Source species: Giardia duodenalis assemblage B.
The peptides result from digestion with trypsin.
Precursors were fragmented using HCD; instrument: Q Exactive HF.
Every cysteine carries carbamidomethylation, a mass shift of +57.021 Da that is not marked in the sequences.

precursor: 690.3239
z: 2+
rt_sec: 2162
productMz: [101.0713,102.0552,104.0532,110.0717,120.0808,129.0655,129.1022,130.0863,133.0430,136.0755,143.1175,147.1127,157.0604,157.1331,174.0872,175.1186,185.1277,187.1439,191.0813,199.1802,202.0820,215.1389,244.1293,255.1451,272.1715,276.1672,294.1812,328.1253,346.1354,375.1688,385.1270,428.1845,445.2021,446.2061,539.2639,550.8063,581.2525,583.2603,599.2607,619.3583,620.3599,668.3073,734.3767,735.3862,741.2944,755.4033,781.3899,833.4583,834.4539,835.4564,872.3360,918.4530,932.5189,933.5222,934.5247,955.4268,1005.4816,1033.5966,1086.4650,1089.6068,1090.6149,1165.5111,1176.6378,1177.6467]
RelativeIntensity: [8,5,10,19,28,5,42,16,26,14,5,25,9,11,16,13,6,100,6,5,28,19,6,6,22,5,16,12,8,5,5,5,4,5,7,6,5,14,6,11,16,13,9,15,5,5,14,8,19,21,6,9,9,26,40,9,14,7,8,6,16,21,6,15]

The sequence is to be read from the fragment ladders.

At charge 2+, a precursor m/z of 690.3239 gives a neutral mass of 1378.633 Da.

Beginning at water plus a proton (19.018), read the y ions from the C-terminus:
y1 147.1127: +128.0949 = K
y2 294.1812: +147.0685 = F
y4 539.2639: +245.0827 = a gap that could be M + N
y5 668.3073: +129.0434 = E
y6 781.3899: +113.0826 = L/I
y7 918.4530: +137.0631 = H
y8 1005.4816: +87.0286 = S
y9 1165.5111: +160.0295 = C(+57.02)
Remaining mass between the last y ion and MH+: 214.13 = a gap that could be L/I + T

Take a proton (1.007) as the start and read the b series from the N-terminus:
b2 215.1389: +214.1316 = a gap that could be L/I + T
b3 375.1688: +160.0299 = C(+57.02)
b5 599.2607: +224.0919 = a gap that could be H + S
b ion 955.4268: +356.1661 = a gap that this step does not resolve
b ion 1086.4650: +131.0382 = M
What remains between the final b ion and the whole peptide (MH+, less water)? 275.16 = a gap that could be F + K

Across the two ladders, b 955.4268 to the complement of y 539.2639: 114.04 = N

These singly charged ions give only part of the sequence: {214.1316}CSHLENMFK. Any L could be I.

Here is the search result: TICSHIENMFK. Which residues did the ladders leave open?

214.1316 = TI (calculated 214.132)
Its calculated mass is 1378.637 Da, and the precursor gives 1378.633.

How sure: 99%
Marked peaks:
187.1439: a2
129.1022: y1-18
120.0808: Imm-F
133.0430: Imm-C(cam)
147.1127: y1
1165.5111: y9
215.1389: b2
110.0717: Imm-H
294.1812: y2
130.0863: y1-17
781.3899: y6
583.2603: y9^2
1005.4816: y8
668.3073: y5
104.0532: Imm-M
955.4268: b8
918.4530: y7
1086.4650: b9
539.2639: y4
599.2607: b5
102.0552: Imm-E
375.1688: b3
581.2525: b5-18
385.1270: CSH internal
Likely interfering peptide: NSSGVVVDAYIPR [z=2] - y1 175.1186, b2 202.0820, y2 272.1715, b4 346.1354, b5 445.2021, y5 619.3583, y8 932.5189